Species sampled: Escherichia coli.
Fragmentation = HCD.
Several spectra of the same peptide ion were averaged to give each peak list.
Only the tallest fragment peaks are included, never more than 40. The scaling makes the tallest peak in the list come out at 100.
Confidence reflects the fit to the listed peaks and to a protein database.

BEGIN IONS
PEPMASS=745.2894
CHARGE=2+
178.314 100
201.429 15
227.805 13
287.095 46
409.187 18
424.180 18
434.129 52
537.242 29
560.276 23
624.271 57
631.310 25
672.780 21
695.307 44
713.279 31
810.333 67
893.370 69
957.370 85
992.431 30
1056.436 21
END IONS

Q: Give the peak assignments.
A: 537.242 y5, 624.271 y6 +S, 695.307 y7 +A, 810.333 y8 +D, 957.370 y9 +M(+15.99), 1056.436 y10 +V, 287.095 b3 +DGN, 434.129 b4 +M(+15.99), 560.276 y6-CH4SO, 631.310 y7-CH4SO, 893.370 y9-CH4SO, 992.431 y10-CH4SO, 713.279 p-CH4SO^2+

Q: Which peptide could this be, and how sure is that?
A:
- DGNM(+15.99)VM(+15.99)DASGAM(+15.99)SR: very high, 99%

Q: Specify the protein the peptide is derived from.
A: Protein TraG (traG, P33790), residues 501 to 514.